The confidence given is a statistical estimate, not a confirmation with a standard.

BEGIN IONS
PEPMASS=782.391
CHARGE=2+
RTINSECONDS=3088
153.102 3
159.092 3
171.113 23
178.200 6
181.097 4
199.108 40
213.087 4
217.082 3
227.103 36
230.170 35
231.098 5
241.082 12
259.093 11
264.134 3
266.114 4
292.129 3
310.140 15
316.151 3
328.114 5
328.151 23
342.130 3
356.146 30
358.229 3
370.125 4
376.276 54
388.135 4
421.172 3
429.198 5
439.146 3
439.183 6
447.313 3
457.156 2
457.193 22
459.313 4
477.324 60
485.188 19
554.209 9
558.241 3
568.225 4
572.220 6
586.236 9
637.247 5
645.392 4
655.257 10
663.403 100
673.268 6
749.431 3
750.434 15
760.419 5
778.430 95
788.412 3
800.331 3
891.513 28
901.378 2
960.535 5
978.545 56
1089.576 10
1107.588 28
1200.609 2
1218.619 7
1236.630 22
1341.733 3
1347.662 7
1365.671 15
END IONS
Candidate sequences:
  TPEEESIDWTK[+229.1629] 0.99
Elemental formula: C66[13C]4H107N14[15N]O25
Share of listed intensity explained: 90%
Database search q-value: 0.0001
Protein match: Vesicular integral-membrane protein VIP36 (Lman2, Q9DBH5)
Species: Mus musculus
Residues the ladder does not order: T1-P2
Fragment ions: 663.403 y3 | 778.430 y4 | 477.324 y2 | 978.545 y6 | 376.276 y1 | 199.108 b2 | 227.103 int(PE) | 230.170 intact tag | 356.146 int(PEE) | 891.513 y5 | 1107.588 y7 | 171.113 a2 | 328.151 b3 | 457.193 b4 | 1236.630 y8 | 485.188 int(PEEE) | 1365.671 y9 | 310.140 b3-H2O | 241.082 int(EE-H2O) | 259.093 int(EE) | 1089.576 y7-H2O | 655.257 b6-H2O | 586.236 b5 | 1218.619 y8-H2O | 1347.662 y9-H2O | 439.183 b4-H2O | 572.220 int(PEEES) | 673.268 b6 | 960.535 y6-H2O | 429.198 a4 | 231.098 int(EE-CO) | 760.419 y4-H2O | 388.135 int(EEE) | 181.097 b2-H2O | 370.125 int(EEE-H2O) | 459.313 y2-H2O | 568.225 b5-H2O | 645.392 y3-H2O | 316.151 int(SID) | 558.241 a5 | 159.092 immonium W | 217.082 int(ES) | 901.378 b8

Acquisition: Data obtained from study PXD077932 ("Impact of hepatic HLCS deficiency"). The origin of the sample is Mus musculus. Study of how liver-specific loss of the biotin ligase Hlcs, which removes all biotin-dependent carboxylation, changes the liver proteome. Livers of 24 h fasted Hlcs floxed mice injected with eGFP (control) or iCre virus were pooled in one TMT 10-plex set and fractionated into 24 fractions. Sample details: run type: fraction series; material: liver; genotype: Hlcs floxed; time: 24 h fasted; tmt mix: eGFP-injected control and iCre-injected Hlcs liver knockout; fraction: 5. Proteins were cut into peptides with trypsin. Mass spectrometer Orbitrap Fusion Lumos, fragmentation HCD.